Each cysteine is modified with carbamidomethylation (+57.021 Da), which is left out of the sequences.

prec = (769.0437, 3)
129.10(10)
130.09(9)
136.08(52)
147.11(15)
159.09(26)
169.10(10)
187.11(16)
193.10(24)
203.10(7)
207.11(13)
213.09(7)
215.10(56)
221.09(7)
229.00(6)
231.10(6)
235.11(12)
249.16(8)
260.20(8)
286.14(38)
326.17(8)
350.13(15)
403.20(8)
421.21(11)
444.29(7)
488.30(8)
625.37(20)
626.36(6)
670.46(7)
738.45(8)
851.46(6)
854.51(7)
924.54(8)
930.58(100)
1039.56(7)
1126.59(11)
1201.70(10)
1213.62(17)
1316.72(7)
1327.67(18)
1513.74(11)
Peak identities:
147.11 → y1
260.20 → y2
488.30 → y4
625.37 → y5
738.45 → y6
924.54 → y7
1039.56 → y8
1126.59 → y9
1213.62 → y10
1327.67 → y11
1513.74 → y12
215.10 → b2
286.14 → b3
129.10 → y1-H2O
130.09 → y1-NH3
187.11 → a2
203.10 → internal-TE-CO
207.11 → internal-AY-CO
213.09 → internal-TE-H2O
231.10 → internal-TE
235.11 → internal-AY
350.13 → internal-DAY
136.08 → immonium Y
159.09 → immonium W
Plausible peptides:
#1 VDAYLTEWNSSDWIHEVIK (99%)
PTMs: none; Molecular formula: C106H153N25O33; Intensity explained: 63%; Cleavages seen: 13 of 18; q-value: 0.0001; Precursor neutral mass: 2304.109 Da; Residues the ladder does not order: V1-D2, Y4-E7, E16-V17

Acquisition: For digestion, trypsin was used. Mass spectrometer Orbitrap Exploris 480, fragmentation HCD.